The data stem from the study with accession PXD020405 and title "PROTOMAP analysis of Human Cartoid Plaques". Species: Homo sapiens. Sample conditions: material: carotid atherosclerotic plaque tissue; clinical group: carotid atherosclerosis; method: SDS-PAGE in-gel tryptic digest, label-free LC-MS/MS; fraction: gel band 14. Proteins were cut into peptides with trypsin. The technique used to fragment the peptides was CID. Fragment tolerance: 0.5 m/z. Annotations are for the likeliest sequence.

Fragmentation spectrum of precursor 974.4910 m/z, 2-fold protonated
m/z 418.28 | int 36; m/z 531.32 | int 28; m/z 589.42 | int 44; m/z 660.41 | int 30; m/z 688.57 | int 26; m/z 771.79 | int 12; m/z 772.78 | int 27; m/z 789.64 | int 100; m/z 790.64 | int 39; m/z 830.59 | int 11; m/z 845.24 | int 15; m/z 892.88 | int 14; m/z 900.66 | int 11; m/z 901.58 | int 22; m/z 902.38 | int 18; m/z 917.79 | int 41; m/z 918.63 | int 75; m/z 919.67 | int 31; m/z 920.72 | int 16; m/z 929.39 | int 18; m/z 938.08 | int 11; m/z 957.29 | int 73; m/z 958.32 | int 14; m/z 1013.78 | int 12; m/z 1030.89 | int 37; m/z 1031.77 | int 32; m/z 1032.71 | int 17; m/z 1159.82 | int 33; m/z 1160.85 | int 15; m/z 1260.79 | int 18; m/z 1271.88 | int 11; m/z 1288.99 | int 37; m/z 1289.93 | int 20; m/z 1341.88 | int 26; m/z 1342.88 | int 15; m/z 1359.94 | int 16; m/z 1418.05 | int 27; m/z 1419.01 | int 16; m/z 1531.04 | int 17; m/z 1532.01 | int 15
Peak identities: 418.28 is b3 | 531.32 is b4 | 589.42 is y5 | 660.41 is b5 | 688.57 is y6 | 789.64 is y7 or b6 | 830.59 is y14++ | 845.24 is b14++ | 900.66 is b7-H2O or y8-NH3 | 901.58 is b15++ or b7-NH3 | 917.79 is y8 | 918.63 is b7 | 919.67 is b7 isotope | 1013.78 is y9-NH3 or b8-H2O | 1030.89 is y9 | 1159.82 is y10 | 1160.85 is y10 isotope | 1260.79 is b10 | 1271.88 is y11-NH3 | 1288.99 is y11 | 1289.93 is y11 isotope | 1341.88 is b11-H2O | 1359.94 is b11 | 1418.05 is y12 | 1419.01 is y12 isotope | 1531.04 is y13 | 1532.01 is y13 isotope
Peptide candidates:
- [Carbamidomethyl]-C[Carbamidomethyl]AELEEELKTVTNNLK, favoured